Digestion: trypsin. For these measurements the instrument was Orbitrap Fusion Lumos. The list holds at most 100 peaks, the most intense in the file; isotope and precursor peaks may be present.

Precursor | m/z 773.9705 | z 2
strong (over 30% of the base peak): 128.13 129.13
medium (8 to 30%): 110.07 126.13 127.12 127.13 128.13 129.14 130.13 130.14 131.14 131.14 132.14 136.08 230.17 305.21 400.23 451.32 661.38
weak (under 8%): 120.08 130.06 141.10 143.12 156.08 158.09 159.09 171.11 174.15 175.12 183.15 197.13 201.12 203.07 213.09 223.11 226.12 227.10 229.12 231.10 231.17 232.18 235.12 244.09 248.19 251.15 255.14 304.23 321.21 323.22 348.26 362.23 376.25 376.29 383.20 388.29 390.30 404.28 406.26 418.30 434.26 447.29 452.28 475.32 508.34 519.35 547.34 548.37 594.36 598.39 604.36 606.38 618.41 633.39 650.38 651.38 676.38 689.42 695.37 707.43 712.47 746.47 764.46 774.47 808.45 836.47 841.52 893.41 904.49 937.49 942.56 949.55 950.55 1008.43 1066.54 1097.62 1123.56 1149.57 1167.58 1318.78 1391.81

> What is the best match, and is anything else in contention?
[TMTpro]-TLSTELFK[TMTpro], 0.99

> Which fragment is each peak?
y1 451.32
y2 598.39
b1 406.26
b2 519.35
b3 606.38
b4 707.43
b5 836.47
b6 949.55
b4-H2O 689.42
immonium F 120.08
tag ion 305.21
tag reporter 126.13
tag reporter 127.12
tag reporter 127.13
tag reporter 128.13
tag reporter 128.13
tag reporter 129.13
tag reporter 129.14
tag reporter 130.13
tag reporter 130.14
tag reporter 131.14
tag reporter 131.14
tag reporter 132.14